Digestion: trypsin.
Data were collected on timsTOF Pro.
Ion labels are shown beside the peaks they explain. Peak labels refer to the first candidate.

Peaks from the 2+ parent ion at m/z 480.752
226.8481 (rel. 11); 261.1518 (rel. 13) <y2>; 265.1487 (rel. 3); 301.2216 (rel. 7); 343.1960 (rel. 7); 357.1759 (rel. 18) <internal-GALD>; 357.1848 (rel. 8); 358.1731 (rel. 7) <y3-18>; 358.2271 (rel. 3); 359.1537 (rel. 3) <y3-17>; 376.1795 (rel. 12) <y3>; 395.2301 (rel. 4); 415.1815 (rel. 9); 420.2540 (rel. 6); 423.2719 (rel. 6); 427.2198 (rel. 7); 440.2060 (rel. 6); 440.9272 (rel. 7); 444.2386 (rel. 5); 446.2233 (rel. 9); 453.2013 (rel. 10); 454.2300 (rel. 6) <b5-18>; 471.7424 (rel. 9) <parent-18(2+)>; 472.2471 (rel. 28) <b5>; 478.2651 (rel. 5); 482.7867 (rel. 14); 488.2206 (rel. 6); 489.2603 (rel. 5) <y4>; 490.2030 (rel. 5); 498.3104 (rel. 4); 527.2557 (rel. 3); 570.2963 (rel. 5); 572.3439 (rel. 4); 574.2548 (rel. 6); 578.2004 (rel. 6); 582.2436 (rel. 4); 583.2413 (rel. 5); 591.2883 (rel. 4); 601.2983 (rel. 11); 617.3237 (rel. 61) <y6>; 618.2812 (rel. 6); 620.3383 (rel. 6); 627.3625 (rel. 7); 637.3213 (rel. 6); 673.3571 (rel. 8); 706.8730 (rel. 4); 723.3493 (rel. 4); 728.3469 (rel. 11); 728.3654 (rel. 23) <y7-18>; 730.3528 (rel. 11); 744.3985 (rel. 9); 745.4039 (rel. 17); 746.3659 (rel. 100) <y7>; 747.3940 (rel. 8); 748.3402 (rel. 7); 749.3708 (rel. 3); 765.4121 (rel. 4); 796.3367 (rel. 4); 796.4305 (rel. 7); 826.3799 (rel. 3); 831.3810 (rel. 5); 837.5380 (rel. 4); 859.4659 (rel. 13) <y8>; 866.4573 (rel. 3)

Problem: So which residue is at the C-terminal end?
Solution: Lysine (K).

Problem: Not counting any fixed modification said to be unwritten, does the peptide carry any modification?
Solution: Modifications to report: none.

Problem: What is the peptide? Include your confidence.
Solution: TLEGALDNK (99%)

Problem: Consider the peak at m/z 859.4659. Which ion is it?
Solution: The peak at m/z 859.4659 is the ion y8, which here means the last 8 residues (LEGALDNK), charge 1+.

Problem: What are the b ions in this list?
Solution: b5.

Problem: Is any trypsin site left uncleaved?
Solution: No missed sites.